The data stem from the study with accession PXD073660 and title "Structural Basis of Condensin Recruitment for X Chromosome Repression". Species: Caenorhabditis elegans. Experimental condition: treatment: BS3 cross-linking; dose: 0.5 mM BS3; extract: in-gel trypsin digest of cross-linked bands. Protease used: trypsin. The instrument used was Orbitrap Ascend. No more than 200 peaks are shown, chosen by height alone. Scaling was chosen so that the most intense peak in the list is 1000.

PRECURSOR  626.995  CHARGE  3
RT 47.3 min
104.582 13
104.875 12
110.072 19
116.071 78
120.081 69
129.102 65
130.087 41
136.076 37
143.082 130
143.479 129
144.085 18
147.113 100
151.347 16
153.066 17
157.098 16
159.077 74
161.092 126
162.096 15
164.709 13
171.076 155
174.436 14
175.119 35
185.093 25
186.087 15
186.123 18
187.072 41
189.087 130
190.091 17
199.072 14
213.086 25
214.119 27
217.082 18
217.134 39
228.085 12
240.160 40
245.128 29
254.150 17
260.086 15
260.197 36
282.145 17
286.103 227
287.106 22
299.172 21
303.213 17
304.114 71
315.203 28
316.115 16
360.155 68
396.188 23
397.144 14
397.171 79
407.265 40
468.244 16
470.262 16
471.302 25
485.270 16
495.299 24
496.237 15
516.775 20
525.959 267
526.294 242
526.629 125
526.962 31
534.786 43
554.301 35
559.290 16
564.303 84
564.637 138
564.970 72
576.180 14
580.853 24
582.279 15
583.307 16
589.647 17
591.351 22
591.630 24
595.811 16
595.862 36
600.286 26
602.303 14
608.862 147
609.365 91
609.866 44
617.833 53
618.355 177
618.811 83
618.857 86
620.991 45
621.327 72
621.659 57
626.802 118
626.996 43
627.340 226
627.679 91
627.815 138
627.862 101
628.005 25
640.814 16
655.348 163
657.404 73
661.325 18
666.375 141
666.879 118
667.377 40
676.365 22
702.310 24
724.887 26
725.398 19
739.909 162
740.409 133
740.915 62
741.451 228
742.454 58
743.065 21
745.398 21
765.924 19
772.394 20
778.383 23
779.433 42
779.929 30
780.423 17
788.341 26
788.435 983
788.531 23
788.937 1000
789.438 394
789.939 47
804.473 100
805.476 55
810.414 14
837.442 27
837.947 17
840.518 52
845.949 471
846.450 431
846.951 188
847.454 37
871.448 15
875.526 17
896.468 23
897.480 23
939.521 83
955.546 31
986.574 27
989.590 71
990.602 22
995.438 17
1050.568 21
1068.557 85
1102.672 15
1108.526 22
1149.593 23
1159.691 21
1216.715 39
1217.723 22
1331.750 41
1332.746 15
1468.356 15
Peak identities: 147.113 (y1), 315.203 (y3), 471.302 (y4), 657.404 (y6), 804.473 (y7), 989.590 (y8), 495.299 (y8++), 1102.672 (y9), 1159.691 (y10), 1216.715 (y11), 608.862 (y11++), 1331.750 (y12), 666.375 (y12++), 739.909 (y13++), 788.435 (y14++), 525.959 (y14+++), 845.949 (y15++), 564.303 (y15+++), 896.468 (y16++), 189.087 (b2), 304.114 (b3), 129.102 (y1-H2O), 130.087 (y1-NH3), 779.433 (y14-H2O++), 837.442 (y15-NH3++), 171.076 (b2-H2O), 286.103 (b3-H2O), 161.092 (a2), 620.991 (precursor-H2O+++), 626.996 (precursor+++), 185.093 (internal-DP-CO), 199.072 (internal-TD-H2O), 213.086 (internal-DP), 217.082 (internal-TD), 217.134 (internal-PF-CO), 245.128 (internal-PF), 360.155 (internal-DPF), 120.081 (imm F), 162.096 (a2 isotope), 190.091 (b2 isotope), 287.106 (b3-H2O isotope), 526.294 (y14+++ isotope), 526.629 (y14+++ 2nd isotope), 526.962 (y14+++ 3rd isotope), 564.637 (y15+++ isotope), 564.970 (y15+++ 2nd isotope), 609.365 (y11++ isotope), 609.866 (y11++ 2nd isotope), 621.327 (precursor-H2O+++ isotope), 621.659 (precursor-H2O+++ 2nd isotope), 666.879 (y12++ isotope), 667.377 (y12++ 2nd isotope), 740.409 (y13++ isotope), 740.915 (y13++ 2nd isotope), 779.929 (y14-H2O++ isotope), 788.937 (y14++ isotope), 789.438 (y14++ 2nd isotope), 789.939 (y14++ 3rd isotope), 805.476 (y7 isotope), 837.947 (y15-NH3++ isotope), 846.450 (y15++ isotope), 846.951 (y15++ 2nd isotope), 847.454 (y15++ 3rd isotope), 990.602 (y8 isotope), 1217.723 (y11 isotope), 1332.746 (y12 isotope)
Matches:
* STDPFDGGIK[Carbamidomethyl]FSVRPAK 90%
Modifications: carbamidomethylation on K10
Elemental formula: C84H131N23O26
Monoisotopic mass: 1877.9636 Da
Intensity explained: 67%
Cleavages seen: 14 of 16
Protein: Chromosome condensation protein dpy-27 (dpy-27, P48996)
Location: 1220-1236
Protein's organism: Caenorhabditis elegans
Precursor neutral mass: 1877.963 Da